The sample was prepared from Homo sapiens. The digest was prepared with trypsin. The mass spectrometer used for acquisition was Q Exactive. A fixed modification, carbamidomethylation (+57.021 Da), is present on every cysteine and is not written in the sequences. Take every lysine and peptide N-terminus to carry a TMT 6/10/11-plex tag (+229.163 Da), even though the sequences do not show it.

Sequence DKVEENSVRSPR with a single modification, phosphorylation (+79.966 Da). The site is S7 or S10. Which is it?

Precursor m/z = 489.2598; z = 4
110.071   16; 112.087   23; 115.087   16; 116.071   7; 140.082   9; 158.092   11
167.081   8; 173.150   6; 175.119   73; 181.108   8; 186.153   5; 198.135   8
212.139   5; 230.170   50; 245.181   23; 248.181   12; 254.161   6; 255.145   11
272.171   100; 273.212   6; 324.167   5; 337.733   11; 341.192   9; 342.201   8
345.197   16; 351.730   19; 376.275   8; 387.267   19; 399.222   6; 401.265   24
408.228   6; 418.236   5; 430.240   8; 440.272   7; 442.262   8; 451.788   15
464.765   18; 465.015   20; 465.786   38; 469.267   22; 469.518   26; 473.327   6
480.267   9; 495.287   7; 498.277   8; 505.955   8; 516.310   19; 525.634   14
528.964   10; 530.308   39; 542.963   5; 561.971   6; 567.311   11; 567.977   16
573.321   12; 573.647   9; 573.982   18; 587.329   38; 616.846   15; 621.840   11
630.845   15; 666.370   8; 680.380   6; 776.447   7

Site: S10. Peptide: DKVEENSVRS(+79.97)PR. Take b9 3+ at 505.955, b7 2+ at 630.845 and b8 2+ at 680.380: this evidence fits S10 and not S7.

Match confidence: probable
Labelled peaks: 272.171 = y2, 175.119 = y1, 230.170 = cleaved tag, 530.308 = b5 2+, 465.786 = b4 2+, 587.329 = b6 2+, 401.265 = b3 2+, 112.087 = imm. R-NH3, 465.015 = precursor-H3PO4 4+ 13C, 351.730 = b2 2+, 464.765 = precursor-H3PO4 4+, 345.197 = b1, 630.845 = b7 2+, 158.092 = y1-NH3, 255.145 = y2-NH3, 621.840 = b7-H2O 2+, 341.192 = y3-H3PO4, 505.955 = b9 3+, 342.201 = y6-H3PO4 2+, 254.161 = y2-H2O, 680.380 = b8 2+, 399.222 = y7-H3PO4 2+